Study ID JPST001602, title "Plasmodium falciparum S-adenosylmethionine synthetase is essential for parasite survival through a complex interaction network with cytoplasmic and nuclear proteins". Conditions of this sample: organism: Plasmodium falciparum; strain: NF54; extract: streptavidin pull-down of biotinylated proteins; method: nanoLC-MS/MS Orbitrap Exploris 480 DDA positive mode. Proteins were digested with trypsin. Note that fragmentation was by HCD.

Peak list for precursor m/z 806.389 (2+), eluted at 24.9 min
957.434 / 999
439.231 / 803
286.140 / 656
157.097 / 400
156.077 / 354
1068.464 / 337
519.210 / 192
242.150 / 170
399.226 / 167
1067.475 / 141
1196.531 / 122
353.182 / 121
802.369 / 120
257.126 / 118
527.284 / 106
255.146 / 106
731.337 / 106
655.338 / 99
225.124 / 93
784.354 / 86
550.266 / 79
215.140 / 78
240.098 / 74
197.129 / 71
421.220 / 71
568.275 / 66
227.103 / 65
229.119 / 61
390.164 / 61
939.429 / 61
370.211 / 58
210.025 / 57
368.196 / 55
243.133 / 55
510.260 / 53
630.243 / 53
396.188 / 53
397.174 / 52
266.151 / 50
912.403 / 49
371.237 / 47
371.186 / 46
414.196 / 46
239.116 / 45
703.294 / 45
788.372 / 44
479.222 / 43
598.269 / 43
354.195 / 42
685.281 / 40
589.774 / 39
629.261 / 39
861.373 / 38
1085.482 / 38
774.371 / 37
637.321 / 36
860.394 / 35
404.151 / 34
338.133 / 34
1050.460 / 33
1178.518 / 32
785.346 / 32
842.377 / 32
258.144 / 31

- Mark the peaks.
  - y1, 156.077
- y2, 255.146
- y4, 439.231
- y5, 568.275
- y6, 731.337
- y8, 957.434
- y8²⁺, 479.222
- y9, 1085.482
- b2, 157.097
- b3, 286.140
- b4, 399.226
- b5, 527.284
- b6, 655.338
- y4-H2O, 421.220
- y5-H2O, 550.266
- y7-H2O, 842.377
- y8-H2O, 939.429
- y9-H2O, 1067.475
- y9-NH3, 1068.464
- y10-NH3, 1196.531
- y10-H2O²⁺, 598.269
- b5-NH3, 510.260
- a3, 258.144
- EL-CO internal, 215.140
- EL-H2O internal, 225.124
- PE internal, 227.103
- VE internal, 229.119
- LQ internal, 242.150
- EL internal, 243.133
- QQ internal, 257.126
- LQQ internal, 370.211
- PEY internal, 390.164
- PEYE internal, 519.210
- PEYEPS internal, 703.294

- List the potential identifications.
  GVELQQPEYEPSVH (confidence 0.99)